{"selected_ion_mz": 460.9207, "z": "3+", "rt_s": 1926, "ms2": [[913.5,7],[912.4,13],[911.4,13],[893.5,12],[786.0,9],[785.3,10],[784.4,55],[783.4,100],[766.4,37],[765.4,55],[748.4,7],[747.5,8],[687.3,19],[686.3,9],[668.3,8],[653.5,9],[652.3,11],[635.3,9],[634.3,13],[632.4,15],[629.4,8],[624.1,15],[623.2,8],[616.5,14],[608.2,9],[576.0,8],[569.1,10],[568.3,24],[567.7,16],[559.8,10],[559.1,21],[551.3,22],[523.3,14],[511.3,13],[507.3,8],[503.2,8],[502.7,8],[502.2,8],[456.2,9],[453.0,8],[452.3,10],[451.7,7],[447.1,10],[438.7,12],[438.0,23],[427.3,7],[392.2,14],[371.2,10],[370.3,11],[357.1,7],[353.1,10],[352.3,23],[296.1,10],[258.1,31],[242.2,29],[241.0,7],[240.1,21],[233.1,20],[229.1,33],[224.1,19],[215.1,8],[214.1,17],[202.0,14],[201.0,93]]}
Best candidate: VEQLKPGTTGHTL
Posterior probability: 99%
Not ruled out: none
Mods: none
Molecular formula: C60H101N17O20
Backbone bonds with an ion: 8 of 12
Protein's organism: Arabidopsis thaliana
Residues the ladder does not order: V1-E2, T8-G10, T12-L13
Annotation:
  201.0 a2
  229.1 b2
  233.1 y2
  352.3 y3-18
  357.1 b3
  370.3 y3
  392.2 y8^2
  452.3 b4-18
  456.2 y9^2
  629.4 y6
  668.3 y7-18
  686.3 y7
  783.4 y8
  784.4 y8 13C
  911.4 y9

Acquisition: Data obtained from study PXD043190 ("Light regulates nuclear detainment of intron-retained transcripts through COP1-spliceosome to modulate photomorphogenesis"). The sample was taken from Arabidopsis thaliana. Recorded for this sample: genotype: DCS5 overexpression (YFP tag); treatment: immunoprecipitation bait DCS5 (YFP tag). The protease used was trypsin. The measurements used Orbitrap Fusion as the mass spectrometer and HCD for fragmentation. The fragment scans are low resolution (about ±0.5 m/z).